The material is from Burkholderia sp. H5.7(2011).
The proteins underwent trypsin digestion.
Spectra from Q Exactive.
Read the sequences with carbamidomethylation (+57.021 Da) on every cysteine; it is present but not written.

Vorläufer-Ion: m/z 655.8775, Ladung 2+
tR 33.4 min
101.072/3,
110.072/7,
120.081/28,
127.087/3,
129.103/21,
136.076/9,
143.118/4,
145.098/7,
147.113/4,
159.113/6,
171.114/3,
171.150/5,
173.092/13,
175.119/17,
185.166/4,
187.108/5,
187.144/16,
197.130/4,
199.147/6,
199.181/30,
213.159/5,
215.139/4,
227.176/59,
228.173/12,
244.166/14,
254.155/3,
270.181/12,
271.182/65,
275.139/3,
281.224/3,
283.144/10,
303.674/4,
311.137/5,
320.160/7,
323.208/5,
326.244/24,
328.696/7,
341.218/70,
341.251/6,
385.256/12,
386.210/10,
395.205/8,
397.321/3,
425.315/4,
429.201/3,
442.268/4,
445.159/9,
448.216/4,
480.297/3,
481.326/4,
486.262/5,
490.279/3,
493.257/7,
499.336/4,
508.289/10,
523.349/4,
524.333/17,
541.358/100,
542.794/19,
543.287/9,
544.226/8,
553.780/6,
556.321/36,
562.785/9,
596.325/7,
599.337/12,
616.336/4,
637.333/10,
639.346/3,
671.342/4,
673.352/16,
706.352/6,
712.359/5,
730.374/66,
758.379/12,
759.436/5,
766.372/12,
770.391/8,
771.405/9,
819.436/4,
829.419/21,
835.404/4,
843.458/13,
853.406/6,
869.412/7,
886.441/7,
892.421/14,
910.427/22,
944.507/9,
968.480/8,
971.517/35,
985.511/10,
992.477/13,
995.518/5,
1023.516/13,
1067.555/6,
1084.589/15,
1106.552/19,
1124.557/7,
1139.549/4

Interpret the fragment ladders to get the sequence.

In neutral form, the 2+ precursor at m/z 655.8775 has a mass of 1309.740 Da.

y series, C-terminal residue first, counted from water plus a proton (19.018):
y1 175.119: +156.101 = R
y ion 541.358: +366.239 = a gap (residues unknown)
y ion 771.405: +230.047 = tentatively D + D
y ion 886.441: +115.036 = D
y ion 985.511: +99.070 = V
y ion 1084.589: +99.078 = V
From the final y ion to the full peptide (MH+): 226.16 = tentatively L/I + L/I

From a start of one proton (1.007), the b ions read from the N-terminal end:
b2 227.176: +226.169 = tentatively L/I + L/I
b3 326.244: +99.068 = V
b4 425.315: +99.071 = V
b ion 770.391: +345.076 = a gap (residues unknown)

Putting the steps together: {226.169}VVD{230.047}{366.239}R. This is not a full sequence.

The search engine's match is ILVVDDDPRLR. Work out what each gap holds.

IL accounts for the 226.169 gap (calc. 226.168).
DD accounts for the 230.047 gap (calc. 230.054).
PRL accounts for the 366.239 gap (calc. 366.238).
Calculated mass 1309.735 Da; observed 1309.740 Da.

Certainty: near certain, 99%
Identified fragments:
541.358,y4
227.176,b2
199.181,a2
326.244,b3
542.794,y9^2
175.119,y1
524.333,y4-17
1084.589,y9
599.337,y10^2
985.511,y8
386.210,y6^2
771.405,y6
445.159,int VDDD
770.391,b7
968.480,y8-17
328.696,y5^2
493.257,y8^2
869.412,y7-17
886.441,y7
1067.555,y9-17
425.315,b4
523.349,y4-18
397.321,a4
429.201,int VVDD
Another precursor seems to contribute: TAFYASDPNLGR [z=2] - b2 173.092, b3 320.160, y5 556.321, y7 758.379, y8 829.419, y9 992.477, y10 1139.549